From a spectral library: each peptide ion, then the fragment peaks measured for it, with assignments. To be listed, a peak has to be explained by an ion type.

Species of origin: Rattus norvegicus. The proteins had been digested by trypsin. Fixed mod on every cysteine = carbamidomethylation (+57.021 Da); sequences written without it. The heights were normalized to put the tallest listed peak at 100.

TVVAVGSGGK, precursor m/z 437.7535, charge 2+
72.081;33 = immonium V
84.081;4 = immonium K-NH3
129.102;4 = y1-H2O
130.086;5 = y1-NH3
147.113;2 = y1
171.149;14 = internal-VV-CO
173.129;100 = a2
186.124;7 = y2-H2O
199.144;9 = internal-VV
201.123;43 = b2
204.134;13 = y2
300.192;9 = b3
301.151;3 = internal-VGSG
405.209;22 = y5
504.278;3 = y6
575.316;23 = y7
674.383;19 = y8
Conf.: 98%

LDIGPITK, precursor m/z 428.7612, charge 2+
70.066;14 = immonium P
84.082;9 = immonium K-NH3
86.097;100 = immonium L/I
129.103;6 = y1-H2O
201.123;13 = a2
229.119;4 = b2
248.161;7 = y2
458.299;8 = y4
515.320;15 = y5
628.403;15 = y6
743.432;14 = y7
Conf.: 99%

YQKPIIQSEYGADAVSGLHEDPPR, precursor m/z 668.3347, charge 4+
187.071;3 = internal-AD
211.145;6 = internal-PI
217.082;4 = internal-SE
244.092;6 = internal-GAD
275.103;3 = b2-NH3
292.129;11 = b2
315.129;6 = internal-GADA
324.229;4 = internal-PII
339.239;3 = internal-KPI
351.214;6 = y3-H2O
352.198;3 = y3-NH3
369.225;100 = y3
375.678;3 = y6++
382.135;6 = internal-HED
407.158;4 = internal-YGAD
452.324;3 = internal-KPII
504.249;4 = y9++
613.295;4 = y5
630.363;4 = b5
710.847;3 = y14++
743.446;5 = b6
750.354;9 = y6
920.455;7 = y8
1007.490;21 = y9
1087.577;3 = b9
1106.559;6 = y10
1177.595;4 = y11
Conf.: 99%